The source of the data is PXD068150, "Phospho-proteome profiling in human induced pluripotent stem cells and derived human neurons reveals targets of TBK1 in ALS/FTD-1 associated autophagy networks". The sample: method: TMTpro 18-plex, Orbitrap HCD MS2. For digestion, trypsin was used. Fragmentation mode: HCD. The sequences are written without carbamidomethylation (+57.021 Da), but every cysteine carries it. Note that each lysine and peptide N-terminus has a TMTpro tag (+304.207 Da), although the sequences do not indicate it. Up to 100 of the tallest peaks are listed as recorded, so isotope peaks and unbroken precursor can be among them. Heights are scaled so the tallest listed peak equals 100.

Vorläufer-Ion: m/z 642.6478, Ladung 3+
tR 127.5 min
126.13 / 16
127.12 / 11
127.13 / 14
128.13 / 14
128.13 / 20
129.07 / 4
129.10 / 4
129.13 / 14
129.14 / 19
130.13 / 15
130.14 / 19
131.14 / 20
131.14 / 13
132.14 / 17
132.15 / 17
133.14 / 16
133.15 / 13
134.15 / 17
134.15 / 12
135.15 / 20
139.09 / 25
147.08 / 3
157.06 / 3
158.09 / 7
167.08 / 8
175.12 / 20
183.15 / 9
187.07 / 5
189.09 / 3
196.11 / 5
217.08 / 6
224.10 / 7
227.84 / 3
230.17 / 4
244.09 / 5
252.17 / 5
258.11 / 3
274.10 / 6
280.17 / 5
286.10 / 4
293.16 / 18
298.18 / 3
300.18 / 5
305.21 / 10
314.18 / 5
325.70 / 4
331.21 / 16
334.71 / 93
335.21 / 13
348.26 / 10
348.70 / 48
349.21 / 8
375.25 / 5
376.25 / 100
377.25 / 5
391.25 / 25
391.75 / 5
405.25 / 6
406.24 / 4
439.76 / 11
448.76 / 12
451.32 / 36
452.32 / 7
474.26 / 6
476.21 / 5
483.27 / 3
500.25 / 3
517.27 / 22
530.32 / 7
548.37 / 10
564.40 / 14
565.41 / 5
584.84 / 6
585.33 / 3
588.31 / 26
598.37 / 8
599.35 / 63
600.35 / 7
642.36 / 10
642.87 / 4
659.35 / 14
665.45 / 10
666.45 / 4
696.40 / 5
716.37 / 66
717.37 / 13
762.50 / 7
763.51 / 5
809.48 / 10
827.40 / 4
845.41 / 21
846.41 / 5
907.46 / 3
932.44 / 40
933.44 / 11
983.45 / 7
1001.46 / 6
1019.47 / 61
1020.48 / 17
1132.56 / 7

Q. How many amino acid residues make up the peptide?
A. Peptide length = 17 residues.

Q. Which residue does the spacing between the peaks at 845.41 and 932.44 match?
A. The peaks are 87.03 apart, matching serine (S) with residue mass 87.03.

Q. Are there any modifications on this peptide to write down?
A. The answer is yes: phosphorylation on S4.

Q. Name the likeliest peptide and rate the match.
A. APGS(+79.97)PLSSEGAAGEGVR, probability 0.99

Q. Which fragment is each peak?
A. {"126.13": "tag reporter", "127.12": "tag reporter", "127.13": "tag reporter", "128.13": "tag reporter", "128.13": "tag reporter", "129.07": "int. GA", "129.13": "tag reporter", "129.14": "tag reporter", "130.13": "tag reporter", "130.14": "tag reporter", "131.14": "tag reporter", "131.14": "tag reporter", "132.14": "tag reporter", "132.15": "tag reporter", "133.14": "tag reporter", "133.15": "tag reporter", "134.15": "tag reporter", "134.15": "tag reporter", "135.15": "tag reporter", "158.09": "y1-NH3", "175.12": "y1", "187.07": "int. EG", "189.09": "int. SE-CO", "217.08": "int. SE", "244.09": "int. GEG", "258.11": "int. EGA", "274.10": "int. SEG", "280.17": "int. PLS-H2O", "298.18": "int. PLS", "305.21": "cleaved tag", "314.18": "y3-NH3", "331.21": "y3", "348.26": "a1", "376.25": "b1", "377.25": "b1 isotope", "500.25": "y5-NH3", "517.27": "y5", "530.32": "b3", "588.31": "y6", "599.35": "b4-H3PO4", "600.35": "b4-H3PO4 isotope", "659.35": "y7", "696.40": "b5-H3PO4", "716.37": "y8", "717.37": "y8 isotope", "809.48": "b6-H3PO4", "827.40": "y9-H2O", "845.41": "y9", "846.41": "y9 isotope", "907.46": "b6", "932.44": "y10", "933.44": "y10 isotope", "1001.46": "y11-H2O", "1019.47": "y11", "1020.48": "y11 isotope", "1132.56": "y12"}

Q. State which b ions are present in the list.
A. b1, b3 and b6.

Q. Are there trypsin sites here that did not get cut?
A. It has none.

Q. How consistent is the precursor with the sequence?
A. The deviation from the calculated m/z of 642.6478 is 0.0 ppm.